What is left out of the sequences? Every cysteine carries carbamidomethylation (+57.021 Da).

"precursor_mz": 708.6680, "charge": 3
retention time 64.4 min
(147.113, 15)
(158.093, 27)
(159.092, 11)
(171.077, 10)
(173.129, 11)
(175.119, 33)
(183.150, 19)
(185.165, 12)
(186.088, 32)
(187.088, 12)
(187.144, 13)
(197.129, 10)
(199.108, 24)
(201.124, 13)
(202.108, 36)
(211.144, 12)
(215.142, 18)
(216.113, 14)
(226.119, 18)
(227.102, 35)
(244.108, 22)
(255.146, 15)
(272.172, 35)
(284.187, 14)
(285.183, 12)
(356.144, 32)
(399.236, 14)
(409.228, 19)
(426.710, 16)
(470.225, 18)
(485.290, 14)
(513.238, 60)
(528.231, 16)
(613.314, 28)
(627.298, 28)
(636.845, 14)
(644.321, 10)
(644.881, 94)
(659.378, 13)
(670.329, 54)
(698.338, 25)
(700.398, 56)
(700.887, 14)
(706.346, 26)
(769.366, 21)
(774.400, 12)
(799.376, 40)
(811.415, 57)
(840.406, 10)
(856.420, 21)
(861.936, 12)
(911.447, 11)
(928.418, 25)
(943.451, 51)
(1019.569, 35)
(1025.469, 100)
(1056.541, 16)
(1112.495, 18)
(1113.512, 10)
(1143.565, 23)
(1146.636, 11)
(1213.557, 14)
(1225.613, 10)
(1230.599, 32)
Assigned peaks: y1 = 175.119, y5 = 613.314, y6 = 670.329, y7 = 799.376, y8 = 928.418, y9 = 1025.469, y9^2 = 513.238, y10 = 1112.495, y11 = 1213.557, b8 = 769.366, b9 = 840.406, b10 = 911.447, y1-17 = 158.093, PEE internal = 356.144, PEETA internal = 528.231, PEETAV internal = 627.298
Assignment: AAPEETAVAATSPEEGGFFSR (firm, 99%)
PTMs: none | Error: +0.7 ppm | Share of listed intensity explained: 33% | Cleavages seen: 10 of 20 | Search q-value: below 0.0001 | Protein match: Lipoxygenase (LOX1, D7G112) | Position in protein: 147-167 | Measured neutral mass: 2122.982 Da | Order not fixed by the main ion series: A1-V8, G17-S20

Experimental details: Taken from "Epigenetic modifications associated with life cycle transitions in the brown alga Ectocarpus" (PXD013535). Sample: Ectocarpus siliculosus. Sample details: strain: Ec32; material: histones from isolated nuclei; extract: acid-extracted histones, SDS-PAGE gel band, protease digest. Digestion protease: trypsin. Acquired on Q Exactive HF-X with HCD.